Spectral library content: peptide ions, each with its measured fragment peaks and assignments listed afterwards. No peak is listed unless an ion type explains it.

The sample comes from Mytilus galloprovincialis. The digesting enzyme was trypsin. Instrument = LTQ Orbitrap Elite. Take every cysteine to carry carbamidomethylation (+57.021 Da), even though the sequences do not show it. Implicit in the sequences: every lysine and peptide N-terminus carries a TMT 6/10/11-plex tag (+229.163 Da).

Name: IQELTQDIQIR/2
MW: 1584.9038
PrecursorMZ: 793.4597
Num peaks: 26
101.071 8 Imm-Q
158.093 8 y1-NH3
175.119 38 y1
230.170 100 cleaved tag
271.177 8 y2-NH3
315.259 29 a1
343.254 26 b1
345.141 7 internal TQD
416.263 6 y3
471.311 20 b2
529.345 97 y4
572.360 9 a3
600.354 42 b3
644.372 8 y5
713.439 43 b4
772.429 7 y6
796.474 8 b5-H2O
814.487 15 b5
873.478 11 y7
986.564 32 y8
1040.553 11 b7-NH3
1057.571 89 b7
1115.601 28 y9
1225.644 8 y10-H2O
1226.632 28 y10-NH3
1243.663 65 y10
Match confidence: 0.99

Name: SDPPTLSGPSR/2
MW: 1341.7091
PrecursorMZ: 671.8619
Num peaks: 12
175.119 2 y1
230.170 36 cleaved tag
317.202 3 b1
432.230 32 b2
529.286 3 b3
553.299 2 internal PPTLSG
727.378 4 b5
814.439 8 y8
893.485 7 y9-H2O
894.467 9 y9-NH3
911.495 100 y9
927.492 5 b7
Match confidence: 0.98

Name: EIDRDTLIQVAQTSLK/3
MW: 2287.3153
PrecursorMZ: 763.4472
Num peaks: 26
101.071 15 Imm-Q
230.170 97 cleaved tag
359.213 12 b1
376.276 79 y1
489.360 36 y2
576.392 68 y3
587.324 19 b3
657.365 11 b9^2+
677.439 85 y4
706.900 8 b10^2+
788.471 21 y5-NH3
805.498 33 y5
841.426 21 b5-NH3
876.534 100 y6
942.471 54 b6-NH3
975.601 39 y7
1055.557 39 b7-NH3
1072.588 18 b7
1103.655 9 y8
1157.669 18 a8
1168.648 36 b8-NH3
1185.671 32 b8
1296.696 11 b9-NH3
1313.721 22 b9
1314.734 33 b9 isotope
1483.828 15 b11
Match confidence: 0.99

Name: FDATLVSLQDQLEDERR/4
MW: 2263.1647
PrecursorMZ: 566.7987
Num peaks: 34
101.071 14 Imm-Q
173.128 27 internal SL-CO
175.119 24 y1
201.124 6 internal SL
230.170 8 cleaved tag
242.150 4 internal LQ
244.093 10 internal QD
331.220 8 y2
349.244 3 a1
357.176 4 internal LQD
377.239 6 b1
443.235 8 y3-NH3
444.210 4 internal SLQD
460.262 8 y3
492.265 52 b2
535.307 14 a3
558.265 6 y4-NH3
563.302 61 b3
575.289 4 y4
636.354 25 a4
646.340 49 b4-H2O
664.350 100 b4
687.305 15 y5-NH3
749.435 14 a5
759.418 9 b5-H2O
777.434 58 b5
800.392 9 y6-NH3
817.418 4 y6
876.497 4 b6
928.449 8 y7-NH3
1043.471 22 y8-NH3
1060.501 4 y8
1171.541 10 y9-NH3
1388.674 11 y11
Match confidence: 0.99

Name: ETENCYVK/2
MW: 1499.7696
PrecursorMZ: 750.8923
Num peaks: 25
136.077 8 Imm-Y
230.172 100 cleaved tag
331.220 25 a1
359.214 39 b1
376.277 54 y1
432.268 10 a2
438.147 7 internal NCY
460.263 19 b2
475.347 22 y2
505.177 4 internal TENC
561.310 14 a3
589.307 23 b3
638.411 29 y3
675.355 8 a4
703.350 28 b4
798.443 22 y4
835.388 47 a5
863.380 54 b5
912.478 23 y5
998.447 43 a6
1026.442 52 b6
1041.522 9 y6
1097.515 10 a7
1125.511 37 b7
1142.577 24 y7
Match confidence: 0.99